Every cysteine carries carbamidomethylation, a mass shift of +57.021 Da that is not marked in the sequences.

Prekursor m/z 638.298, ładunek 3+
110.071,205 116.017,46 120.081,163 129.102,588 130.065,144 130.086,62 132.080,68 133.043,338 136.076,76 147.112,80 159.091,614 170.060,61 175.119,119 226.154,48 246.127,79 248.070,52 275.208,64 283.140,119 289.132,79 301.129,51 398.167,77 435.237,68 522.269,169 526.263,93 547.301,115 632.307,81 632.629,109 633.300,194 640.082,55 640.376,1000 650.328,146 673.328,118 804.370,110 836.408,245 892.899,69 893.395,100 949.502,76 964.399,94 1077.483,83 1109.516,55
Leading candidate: KPGQN[+0.9840]FMCLWQSCKK
ID confidence: probable
Runners-up: KPGQ[+0.9840]NFMCLWQSCKK [outside chance]
Positional isomers that this scan does not fully resolve.
Mods: deamidation on N5 | Matched intensity: 64% | Backbone bonds with an ion: 12 of 14 | Source protein: AT-rich interactive domain-containing protein 2 (ARID2, Q68CP9) | Protein positions: 1627-1641 | Protein's organism: Homo sapiens | Measured neutral mass: 1911.872 Da
Marked peaks (top candidate): 120.081 -> immonium F; 129.102 -> y1-18; 130.086 -> y1-17; 133.043 -> immonium C(cam); 147.112 -> y1; 159.091 -> immonium W; 226.154 -> b2; 248.070 -> int SC; 275.208 -> y2; 283.140 -> int PGQ; 289.132 -> int CK; 398.167 -> int PGQN[+0.9840]; 435.237 -> y3; 522.269 -> y4; 526.263 -> b5; 632.629 -> prec-17^3+; 633.300 -> y5-17; 650.328 -> y5; 673.328 -> b6; 804.370 -> b7; 836.408 -> y6; 892.899 -> y14^2+; 893.395 -> y14^2+ isotope; 964.399 -> b8; 1077.483 -> b9; 1109.516 -> y8

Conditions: Species sampled: Homo sapiens. The sample: strain: Expi293F; material: purified recombinant PBAF complex bound to acetylated nucleosome; treatment: DSS cross-linking with ADP-BeF3. Cleaved with trypsin. The peptide ions were fragmented by HCD; the mass spectrometer was Q Exactive.